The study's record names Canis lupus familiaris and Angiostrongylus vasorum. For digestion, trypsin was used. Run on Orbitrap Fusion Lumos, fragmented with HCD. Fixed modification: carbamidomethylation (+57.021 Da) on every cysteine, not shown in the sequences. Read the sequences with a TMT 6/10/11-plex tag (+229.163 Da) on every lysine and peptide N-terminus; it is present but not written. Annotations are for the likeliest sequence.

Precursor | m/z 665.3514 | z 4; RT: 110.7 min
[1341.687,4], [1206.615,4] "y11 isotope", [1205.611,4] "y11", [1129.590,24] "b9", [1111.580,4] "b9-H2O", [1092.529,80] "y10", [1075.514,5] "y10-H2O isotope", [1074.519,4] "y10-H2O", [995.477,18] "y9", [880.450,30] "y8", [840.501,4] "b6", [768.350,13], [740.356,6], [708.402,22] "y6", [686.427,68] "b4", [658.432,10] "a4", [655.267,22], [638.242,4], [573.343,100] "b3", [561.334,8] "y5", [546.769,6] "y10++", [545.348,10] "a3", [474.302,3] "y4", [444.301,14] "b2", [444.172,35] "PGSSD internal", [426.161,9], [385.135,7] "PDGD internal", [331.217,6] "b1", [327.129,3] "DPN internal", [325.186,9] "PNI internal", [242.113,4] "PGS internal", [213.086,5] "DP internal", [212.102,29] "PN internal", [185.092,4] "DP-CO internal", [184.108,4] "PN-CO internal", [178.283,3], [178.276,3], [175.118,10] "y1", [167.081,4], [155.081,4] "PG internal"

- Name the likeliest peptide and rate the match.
  TLEIPGSSDPNIIPDGDFSSLVR
How sure: 99%

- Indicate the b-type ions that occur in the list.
  b1, b2, b3, b4, b6 and b9.

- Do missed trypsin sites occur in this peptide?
  No, none.